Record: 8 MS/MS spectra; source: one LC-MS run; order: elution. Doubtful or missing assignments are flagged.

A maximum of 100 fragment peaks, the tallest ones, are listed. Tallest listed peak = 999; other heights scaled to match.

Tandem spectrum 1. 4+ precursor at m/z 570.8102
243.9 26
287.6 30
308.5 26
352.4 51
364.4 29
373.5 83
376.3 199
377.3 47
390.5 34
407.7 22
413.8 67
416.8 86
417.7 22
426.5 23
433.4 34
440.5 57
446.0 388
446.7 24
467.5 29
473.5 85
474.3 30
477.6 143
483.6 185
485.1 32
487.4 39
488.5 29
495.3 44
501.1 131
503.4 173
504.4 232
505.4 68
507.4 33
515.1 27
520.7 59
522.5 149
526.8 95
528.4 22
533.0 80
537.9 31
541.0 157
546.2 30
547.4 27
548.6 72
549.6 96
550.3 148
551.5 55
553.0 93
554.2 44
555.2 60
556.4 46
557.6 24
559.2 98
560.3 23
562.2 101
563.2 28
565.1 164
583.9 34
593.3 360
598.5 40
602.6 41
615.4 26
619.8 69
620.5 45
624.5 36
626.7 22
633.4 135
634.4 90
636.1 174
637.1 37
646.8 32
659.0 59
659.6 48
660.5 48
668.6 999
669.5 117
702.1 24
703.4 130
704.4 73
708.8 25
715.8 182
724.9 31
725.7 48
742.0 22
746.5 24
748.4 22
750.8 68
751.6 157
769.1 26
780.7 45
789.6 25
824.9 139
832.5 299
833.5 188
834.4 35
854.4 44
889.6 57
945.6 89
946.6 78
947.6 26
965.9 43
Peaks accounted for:
y1 +K[+229.1629]	376.3
y2 +Q	504.4
y3 +E	633.4
y9++	668.6
y9+++	446.0
y11+++ +EL	526.8
b2 +[+229.1629]-C[+57.0215]L	503.4
b4 +AE	703.4
b5 +E	832.5
b6 +L	945.6
b12++	824.9
b12+++	550.3
b13+++ +E	593.3
b10+++ or y10-H2O+++	477.6
y1 isotope	377.3
y2 isotope	505.4
b4 isotope	704.4
b5 isotope	833.5
Putative peptide: [+229.1629]-C[+57.0215]LAEELPHIHAFEQK[+229.1629], confident
Share of listed intensity explained: 46%

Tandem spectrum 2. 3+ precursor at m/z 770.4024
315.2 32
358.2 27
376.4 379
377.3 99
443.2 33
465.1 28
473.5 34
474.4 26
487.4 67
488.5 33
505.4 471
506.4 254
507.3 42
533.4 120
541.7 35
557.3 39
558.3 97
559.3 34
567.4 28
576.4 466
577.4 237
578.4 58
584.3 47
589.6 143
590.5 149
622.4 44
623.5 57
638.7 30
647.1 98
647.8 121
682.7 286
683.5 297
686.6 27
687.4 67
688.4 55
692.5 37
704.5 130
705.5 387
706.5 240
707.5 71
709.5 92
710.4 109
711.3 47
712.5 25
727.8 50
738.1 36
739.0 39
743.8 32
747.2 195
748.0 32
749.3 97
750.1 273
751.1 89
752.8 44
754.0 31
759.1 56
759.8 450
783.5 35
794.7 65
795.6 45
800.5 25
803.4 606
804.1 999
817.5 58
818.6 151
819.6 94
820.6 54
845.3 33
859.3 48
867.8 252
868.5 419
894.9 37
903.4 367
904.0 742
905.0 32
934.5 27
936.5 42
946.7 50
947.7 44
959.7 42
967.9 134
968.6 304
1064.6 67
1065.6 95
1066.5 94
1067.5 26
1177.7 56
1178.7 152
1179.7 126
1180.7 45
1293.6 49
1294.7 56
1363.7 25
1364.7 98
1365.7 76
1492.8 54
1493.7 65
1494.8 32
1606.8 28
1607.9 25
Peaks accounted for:
y1 +K[+229.1629]	376.4
y2 +E	505.4
y3 +A	576.4
y4 +Q	704.5
y5 +L	817.5
b4	710.4
b6 +PE	936.5
b7 +E	1065.6
b7++	533.4
b8 +I	1178.7
b9 +D	1293.6
b10 +A	1364.7
b10++	682.7
b11 +Q	1492.8
b11++	747.2
b12++ +L	803.4
b13++ +Q	867.8
b14++ +A	903.4
y2-H2O	487.4
y4-H2O	686.6
y1 isotope	377.3
y3 isotope	577.4
b4 isotope	711.3
b8 isotope	1179.7
b10 isotope	1365.7
Putative peptide: [+229.1629]-Q[+0.9840]YTSPEEIDAQLQAEK[+229.1629], likely

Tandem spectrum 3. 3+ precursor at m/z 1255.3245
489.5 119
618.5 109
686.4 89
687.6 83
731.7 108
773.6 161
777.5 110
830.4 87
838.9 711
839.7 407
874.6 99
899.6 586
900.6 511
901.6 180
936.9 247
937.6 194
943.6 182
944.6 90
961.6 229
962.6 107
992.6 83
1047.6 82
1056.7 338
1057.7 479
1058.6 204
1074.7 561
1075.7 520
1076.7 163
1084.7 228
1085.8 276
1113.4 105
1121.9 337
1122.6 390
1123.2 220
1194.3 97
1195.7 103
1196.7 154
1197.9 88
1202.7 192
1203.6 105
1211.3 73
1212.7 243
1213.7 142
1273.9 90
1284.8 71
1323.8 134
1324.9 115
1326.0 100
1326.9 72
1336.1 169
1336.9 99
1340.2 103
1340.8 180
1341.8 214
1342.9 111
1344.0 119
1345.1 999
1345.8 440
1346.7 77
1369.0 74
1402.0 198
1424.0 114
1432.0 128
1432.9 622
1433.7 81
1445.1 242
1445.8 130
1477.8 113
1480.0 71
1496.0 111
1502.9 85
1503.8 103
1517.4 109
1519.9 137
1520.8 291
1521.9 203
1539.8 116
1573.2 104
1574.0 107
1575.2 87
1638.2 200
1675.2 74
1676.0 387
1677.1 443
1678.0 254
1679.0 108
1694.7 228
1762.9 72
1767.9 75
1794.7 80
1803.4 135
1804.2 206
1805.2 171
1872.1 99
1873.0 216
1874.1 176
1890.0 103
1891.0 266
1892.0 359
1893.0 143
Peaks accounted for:
y2 +LK[+229.1629]	489.5
y3 +E	618.5
y4 +L	731.7
y6 +PA	899.6
y8 +GQ[+0.9840]	1085.8
y10 +QQ	1341.8
y13 +PTH	1677.1
y19++	1121.9
y23++	1345.1
y25++ +SL	1445.1
y30++	1675.2
b5	686.4
b6 +S	773.6
b7 +T	874.6
b8 +S	961.6
b9 +L	1074.7
b13	1519.9
b17	1890.0
b22++	1211.3
b29++	1573.2
y10-H2O	1323.8
b8-H2O	943.6
b9-H2O	1056.7
b9-NH3	1057.7
b13-NH3	1502.9
b8-H2O isotope	944.6
b8 isotope	962.6
b9-NH3 isotope	1058.6
y10-H2O isotope	1324.9
y10 isotope	1342.9
y13 isotope	1678.0
Putative peptide: [+229.1629]-ALNSASTSLPTSC[+57.0215]PGSEPVPTHQQGQ[+0.9840]PALELK[+229.1629] via the M+2 peak, possible; [+229.1629]-ALNSASTSLPTSC[+57.0215]PGSEPVPTHQQ[+0.9840]GQPALELK[+229.1629] via the M+2 peak, unlikely; [+229.1629]-ALNSASTSLPTSC[+57.0215]PGSEPVPTHQ[+0.9840]QGQPALELK[+229.1629] via the M+2 peak, unlikely; [+229.1629]-ALNSASTSLPTSC[+57.0215]PGSEPVPTHQQGQPALELK[+229.1629] via the M+3 peak, unlikely

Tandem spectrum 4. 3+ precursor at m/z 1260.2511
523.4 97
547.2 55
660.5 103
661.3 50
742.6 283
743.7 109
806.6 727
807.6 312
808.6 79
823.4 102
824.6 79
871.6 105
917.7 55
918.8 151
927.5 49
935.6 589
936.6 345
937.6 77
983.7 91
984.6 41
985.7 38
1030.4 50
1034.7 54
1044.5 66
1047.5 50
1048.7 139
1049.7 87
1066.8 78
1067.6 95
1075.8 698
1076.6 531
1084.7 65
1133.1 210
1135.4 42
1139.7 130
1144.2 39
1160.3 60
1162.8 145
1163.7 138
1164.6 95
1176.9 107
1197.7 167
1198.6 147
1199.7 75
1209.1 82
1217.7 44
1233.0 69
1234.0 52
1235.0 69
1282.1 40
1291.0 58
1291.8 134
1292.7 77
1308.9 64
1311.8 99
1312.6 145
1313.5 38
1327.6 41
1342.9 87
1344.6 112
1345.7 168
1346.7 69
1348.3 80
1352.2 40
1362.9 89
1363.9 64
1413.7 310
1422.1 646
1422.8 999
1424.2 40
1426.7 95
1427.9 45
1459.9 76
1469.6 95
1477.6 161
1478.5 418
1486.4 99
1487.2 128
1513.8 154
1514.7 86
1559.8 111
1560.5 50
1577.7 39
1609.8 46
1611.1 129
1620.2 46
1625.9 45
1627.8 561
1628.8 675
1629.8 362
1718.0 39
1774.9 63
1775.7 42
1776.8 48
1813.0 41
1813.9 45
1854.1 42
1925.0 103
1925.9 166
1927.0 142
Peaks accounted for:
y2 +M[+15.9949]K[+229.1629]	523.4
y5 +PSV	806.6
y6 +E	935.6
y7 +I	1048.7
y8 +N	1162.8
y9 +E	1291.8
y10 +A	1362.9
y14	1854.1
y14++	927.5
y17++ +PSL	1075.8
y18++ +N	1133.1
y19++ +S	1176.9
y24++	1478.5
y25++ +Y	1559.8
b3 +[+229.1629]-DSD	547.2
b4 +I	660.5
b5 +Y	823.4
b7 +C[+57.0215]T	1084.7
b8 +L	1197.7
b9 +N	1311.8
b10 +D	1426.7
b11 +S	1513.8
b12 +N	1627.8
b15 +PSL	1925.0
b18++ +C[+57.0215]N[+0.9840]S	1144.2
b21++ +EAE	1308.9
b23++ +NI	1422.1
y6-H2O	917.7
y21-H2O++	1282.1
b12-H2O	1609.8
b4 isotope	661.3
y5 isotope	807.6
y6 isotope	936.6
y7 isotope	1049.7
b8 isotope	1198.6
y9 isotope	1292.7
y10 isotope	1363.9
b10 isotope	1427.9
b11 isotope	1514.7
Putative peptide: [+229.1629]-DSDIYC[+57.0215]TLNDSNPSLC[+57.0215]N[+0.9840]SEAENIEPSVM[+15.9949]K[+229.1629] via the M+1 peak, possible; [+229.1629]-DSDIYC[+57.0215]TLNDSN[+0.9840]PSLC[+57.0215]NSEAENIEPSVM[+15.9949]K[+229.1629] via the M+1 peak, unlikely; [+229.1629]-DSDIYC[+57.0215]TLNDSNPSLC[+57.0215]NSEAEN[+0.9840]IEPSVM[+15.9949]K[+229.1629] via the M+1 peak, unlikely

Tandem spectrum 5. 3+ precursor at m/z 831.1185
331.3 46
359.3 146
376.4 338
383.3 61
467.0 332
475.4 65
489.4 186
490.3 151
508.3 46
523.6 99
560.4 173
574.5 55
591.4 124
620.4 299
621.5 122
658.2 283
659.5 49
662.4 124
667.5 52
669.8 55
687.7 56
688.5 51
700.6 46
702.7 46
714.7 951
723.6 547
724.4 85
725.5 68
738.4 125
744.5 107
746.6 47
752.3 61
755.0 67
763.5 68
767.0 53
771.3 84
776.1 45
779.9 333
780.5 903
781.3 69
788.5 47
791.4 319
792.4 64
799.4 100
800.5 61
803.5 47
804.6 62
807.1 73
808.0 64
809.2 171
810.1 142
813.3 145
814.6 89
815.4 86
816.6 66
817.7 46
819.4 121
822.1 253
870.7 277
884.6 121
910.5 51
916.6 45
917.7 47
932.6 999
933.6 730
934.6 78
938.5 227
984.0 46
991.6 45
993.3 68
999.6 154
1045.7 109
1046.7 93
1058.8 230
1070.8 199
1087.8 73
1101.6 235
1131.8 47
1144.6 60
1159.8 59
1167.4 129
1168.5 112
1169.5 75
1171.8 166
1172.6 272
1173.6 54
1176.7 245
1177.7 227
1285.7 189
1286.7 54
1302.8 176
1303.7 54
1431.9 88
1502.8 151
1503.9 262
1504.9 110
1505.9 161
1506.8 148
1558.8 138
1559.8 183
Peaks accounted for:
y1 +K[+229.1629]	376.4
y3 +PF	620.4
y6 +PSQ	932.6
y6++	467.0
y7 +I	1045.7
y10++ +PTA	658.2
y15++	916.6
b1 +[+229.1629]-T	331.3
b4 +NTI	659.5
b9	1176.7
b12++ +PTA	723.6
b13 +I	1558.8
b13++	779.9
y1-NH3	359.3
b12-H2O++	714.7
y7++ or y2	523.6
y3 isotope	621.5
y6 isotope	933.6
y7 isotope	1046.7
b9 isotope	1177.7
Putative peptide: [+229.1629]-TNTIAMEGEPTAIPSQPFK[+229.1629] via the M+1 peak, confident
Share of listed intensity explained: 39%

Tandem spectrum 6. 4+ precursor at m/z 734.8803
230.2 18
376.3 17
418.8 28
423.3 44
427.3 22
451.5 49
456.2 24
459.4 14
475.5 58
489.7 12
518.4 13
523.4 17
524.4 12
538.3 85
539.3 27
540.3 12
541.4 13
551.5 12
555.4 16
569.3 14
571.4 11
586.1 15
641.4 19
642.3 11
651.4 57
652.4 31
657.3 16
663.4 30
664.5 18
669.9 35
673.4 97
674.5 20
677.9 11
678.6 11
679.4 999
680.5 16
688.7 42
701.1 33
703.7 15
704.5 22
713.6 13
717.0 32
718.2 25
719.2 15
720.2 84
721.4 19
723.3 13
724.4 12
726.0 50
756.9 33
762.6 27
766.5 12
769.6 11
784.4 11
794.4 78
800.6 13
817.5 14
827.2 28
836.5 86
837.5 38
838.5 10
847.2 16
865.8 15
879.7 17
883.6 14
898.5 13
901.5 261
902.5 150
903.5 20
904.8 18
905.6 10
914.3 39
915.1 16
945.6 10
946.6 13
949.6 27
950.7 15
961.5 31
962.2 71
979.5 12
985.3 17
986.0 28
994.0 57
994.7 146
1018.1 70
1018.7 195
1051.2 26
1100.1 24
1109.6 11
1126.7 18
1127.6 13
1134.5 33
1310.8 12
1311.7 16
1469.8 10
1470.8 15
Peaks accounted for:
y3 +FTR	423.3
y4 +D	538.3
y5 +I	651.4
y7 +YS	901.5
y7++	451.5
y13++	914.3
y14++ +C[+57.0215]	994.0
b4	673.4
b5 +Y	836.5
b6 +L	949.6
b12++	961.5
b13++ +I	1018.1
b13+++	679.4
y4 isotope	539.3
y5 isotope	652.4
b4 isotope	674.5
b5 isotope	837.5
y7 isotope	902.5
b6 isotope	950.7
Putative peptide: [+229.1629]-VTENYLC[+57.0215]K[+229.1629]PEDNIYSIDFTR via the M+1 peak, confident
Share of listed intensity explained: 53%

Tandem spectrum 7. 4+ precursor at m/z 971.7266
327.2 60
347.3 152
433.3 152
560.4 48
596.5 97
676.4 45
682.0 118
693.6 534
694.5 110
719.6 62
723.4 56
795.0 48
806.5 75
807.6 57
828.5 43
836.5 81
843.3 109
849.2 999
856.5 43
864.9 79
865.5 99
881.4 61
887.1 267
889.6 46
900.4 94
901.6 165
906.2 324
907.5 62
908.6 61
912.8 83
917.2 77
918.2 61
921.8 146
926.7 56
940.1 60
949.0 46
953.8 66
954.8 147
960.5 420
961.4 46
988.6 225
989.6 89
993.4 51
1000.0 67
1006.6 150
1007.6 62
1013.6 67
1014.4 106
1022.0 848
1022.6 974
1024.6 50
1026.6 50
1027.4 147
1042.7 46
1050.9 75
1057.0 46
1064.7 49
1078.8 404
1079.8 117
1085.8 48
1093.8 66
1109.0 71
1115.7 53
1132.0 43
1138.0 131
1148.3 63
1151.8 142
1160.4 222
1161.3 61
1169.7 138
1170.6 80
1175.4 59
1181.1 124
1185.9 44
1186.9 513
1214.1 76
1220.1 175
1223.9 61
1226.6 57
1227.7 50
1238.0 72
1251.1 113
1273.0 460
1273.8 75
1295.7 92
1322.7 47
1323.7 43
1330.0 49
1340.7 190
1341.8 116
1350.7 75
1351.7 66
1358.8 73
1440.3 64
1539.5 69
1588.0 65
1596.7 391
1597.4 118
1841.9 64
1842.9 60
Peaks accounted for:
y2 +GK[+229.1629]	433.3
y3 +Y	596.5
y4 +P	693.6
y4++	347.3
y13++	795.0
y17++	1022.0
y18++ +L	1078.8
y19++ +Y	1160.4
y21++ +PQ	1273.0
y21+++	849.2
y22+++ +N	887.1
y23+++ +G	906.2
y24+++ +Y	960.5
y31+++	1186.9
b3 +NLV	327.2
b8	806.5
b9 +T	907.5
b10 +V	1006.6
b11 +Y	1169.7
b12 +G	1226.6
b13 +N	1340.7
b17	1841.9
b17++	921.8
b19++ +PL	1026.6
b30++	1596.7
b10-H2O	988.6
b13-H2O	1322.7
b17-H2O++	912.8
y17+++ or y11-H2O++	682.0
y4 isotope	694.5
b10 isotope	1007.6
b11 isotope	1170.6
b12 isotope	1227.7
b13 isotope	1341.8
b17 isotope	1842.9
Putative peptide: NLVFSSSATVYGNPQYLPLDEAHPTGGC[+57.0215]TNPYGK[+229.1629], confident
Share of listed intensity explained: 57%

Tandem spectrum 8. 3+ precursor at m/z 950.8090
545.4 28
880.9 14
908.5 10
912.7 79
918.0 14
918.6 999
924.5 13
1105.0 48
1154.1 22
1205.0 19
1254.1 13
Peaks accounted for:
y5	545.4
b8	924.5
b20-H3PO4++	1105.0
precursor-H3PO4+++	918.6
Putative peptide: [+229.1629]-DGPPSALGSRESLATLS[+79.9663]ELDLGAER, unlikely; [+229.1629]-DGPPSALGS[+79.9663]RESLATLSELDLGAER, unlikely; [+229.1629]-DGPPSALGSRES[+79.9663]LATLSELDLGAER, unlikely

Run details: Sample origin: Homo sapiens. Experimental condition: run type: fraction series; strain: Jurkat; material: cells; health: T-cell acute lymphoblastic leukemia cell line; time: 4 hours; tmt channels: vehicle (DMSO) x3, ALV1 1 µM, ALV2 1 µM; fraction: 12. Digestion of the proteins employed trypsin. Acquisition: CID on Orbitrap Fusion Lumos. Expect fragment mass errors of up to 0.5 m/z.